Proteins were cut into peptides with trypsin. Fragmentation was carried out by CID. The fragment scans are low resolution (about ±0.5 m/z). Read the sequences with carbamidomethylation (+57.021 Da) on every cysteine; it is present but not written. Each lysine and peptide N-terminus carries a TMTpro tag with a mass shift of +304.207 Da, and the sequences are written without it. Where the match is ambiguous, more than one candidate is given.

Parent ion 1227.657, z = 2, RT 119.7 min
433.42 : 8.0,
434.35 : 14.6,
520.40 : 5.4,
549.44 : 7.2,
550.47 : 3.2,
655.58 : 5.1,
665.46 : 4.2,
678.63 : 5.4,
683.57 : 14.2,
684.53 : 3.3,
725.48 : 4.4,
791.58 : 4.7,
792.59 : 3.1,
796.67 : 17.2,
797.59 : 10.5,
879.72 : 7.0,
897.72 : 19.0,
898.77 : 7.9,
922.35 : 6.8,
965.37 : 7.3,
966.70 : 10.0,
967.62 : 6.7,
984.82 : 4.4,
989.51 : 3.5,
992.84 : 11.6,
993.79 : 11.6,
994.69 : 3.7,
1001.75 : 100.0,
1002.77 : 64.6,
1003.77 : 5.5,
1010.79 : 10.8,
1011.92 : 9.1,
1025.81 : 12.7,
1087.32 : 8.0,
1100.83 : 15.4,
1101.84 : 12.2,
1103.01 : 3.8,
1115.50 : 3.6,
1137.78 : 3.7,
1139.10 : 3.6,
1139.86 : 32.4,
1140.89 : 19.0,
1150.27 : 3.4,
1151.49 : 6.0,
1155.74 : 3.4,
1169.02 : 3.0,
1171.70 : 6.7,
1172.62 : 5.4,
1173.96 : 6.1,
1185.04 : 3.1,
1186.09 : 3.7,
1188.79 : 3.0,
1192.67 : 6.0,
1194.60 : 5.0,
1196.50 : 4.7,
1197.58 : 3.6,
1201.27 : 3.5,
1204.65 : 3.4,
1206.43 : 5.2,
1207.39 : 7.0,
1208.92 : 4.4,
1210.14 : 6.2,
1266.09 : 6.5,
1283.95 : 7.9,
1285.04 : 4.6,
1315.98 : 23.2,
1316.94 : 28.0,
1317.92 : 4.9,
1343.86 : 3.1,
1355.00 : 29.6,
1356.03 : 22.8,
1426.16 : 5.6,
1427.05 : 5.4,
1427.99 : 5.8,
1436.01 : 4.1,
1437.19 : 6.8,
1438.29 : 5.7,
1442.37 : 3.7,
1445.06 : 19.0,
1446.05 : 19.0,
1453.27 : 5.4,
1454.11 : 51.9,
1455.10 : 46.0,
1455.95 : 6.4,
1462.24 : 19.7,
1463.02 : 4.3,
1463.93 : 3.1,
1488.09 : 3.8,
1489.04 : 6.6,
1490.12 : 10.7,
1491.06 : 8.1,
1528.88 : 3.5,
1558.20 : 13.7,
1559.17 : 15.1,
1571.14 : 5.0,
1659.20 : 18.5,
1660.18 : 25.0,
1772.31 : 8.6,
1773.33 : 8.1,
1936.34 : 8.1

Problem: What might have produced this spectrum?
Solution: QSYLTLESGAVPLLEDTASR
Certainty: 0.99
Next best: none found

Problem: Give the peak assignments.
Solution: b_1+ = 433.42 | y_4+ = 434.35 | b_2+ = 520.40 | y_5+ = 549.44 | y_5+ isotope = 550.47 | a_3+ = 655.58 | b_3-H2O+ = 665.46 | y_6+ = 678.63 | b_3+ = 683.57 | b_3+ isotope = 684.53 | y_7+ = 791.58 | y_7+ isotope = 792.59 | b_4+ = 796.67 | b_4+ isotope = 797.59 | b_5-H2O+ = 879.72 | b_5+ = 897.72 | b_5+ isotope = 898.77 | y_9-NH3+ = 984.82 | b_6-H2O+ = 992.84 | b_6-NH3+ = 993.79 | b_6-NH3+ isotope = 994.69 | y_9+ = 1001.75 | y_9+ isotope = 1002.77 | b_6+ = 1010.79 | y_10+ = 1100.83 | y_10+ isotope = 1101.84 | b_7+ = 1139.86 | b_7+ isotope = 1140.89 | b_8-H2O+ = 1208.92 | b_9+ = 1283.95 | b_9+ isotope = 1285.04 | y_13+ = 1315.98 | b_10+ = 1355.00 | b_10+ isotope = 1356.03 | y_14-NH3+ = 1427.99 | b_11-H2O+ = 1436.01 | y_14+ = 1445.06 | y_14+ isotope = 1446.05 | b_11+ = 1454.11 | b_11+ isotope = 1455.10 | y_15+ = 1558.20 | y_15+ isotope = 1559.17 | y_16+ = 1659.20 | y_17+ = 1772.31 | y_17+ isotope = 1773.33

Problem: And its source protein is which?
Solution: Nesprin-2 (SYNE2, Q8WXH0), residues 5231 to 5250.

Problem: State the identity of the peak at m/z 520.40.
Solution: At m/z 520.40 the ion is b_2+, which denotes the first 2 residues (QS), charge 1+.